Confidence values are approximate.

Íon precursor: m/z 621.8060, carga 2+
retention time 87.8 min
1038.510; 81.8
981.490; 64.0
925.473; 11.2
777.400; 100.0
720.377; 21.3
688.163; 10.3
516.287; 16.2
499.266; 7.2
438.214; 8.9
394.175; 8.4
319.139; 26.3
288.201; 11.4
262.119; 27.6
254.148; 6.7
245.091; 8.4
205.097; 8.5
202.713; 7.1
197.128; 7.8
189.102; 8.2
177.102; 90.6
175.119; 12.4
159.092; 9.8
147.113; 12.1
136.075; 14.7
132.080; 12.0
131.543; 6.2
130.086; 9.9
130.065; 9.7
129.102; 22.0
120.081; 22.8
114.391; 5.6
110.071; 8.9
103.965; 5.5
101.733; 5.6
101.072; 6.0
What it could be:
- GFGGFGGFGGLGGR (high)
PTMs: none; Backbone bonds with an ion: 7 of 13; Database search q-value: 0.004; Protein: Allergen Api m 6.03 / Api m 6.04 (P83563); Protein positions: 21-34; Protein's organism: Apis mellifera; Peptide ends: one end was not made by the enzyme
Ions assigned: 175.119 is y1, 516.287 is y6, 720.377 is y8, 777.400 is y9, 981.490 is y11, 1038.510 is y12, 205.097 is b2, 262.119 is b3, 319.139 is b4, 499.266 is y6-NH3, 177.102 is a2, 120.081 is F immonium

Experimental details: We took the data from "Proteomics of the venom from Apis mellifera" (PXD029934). Sample: Apis mellifera. Sample details: material: crude venom. Digestion: trypsin. Instrument for these spectra: Q Exactive HF-X.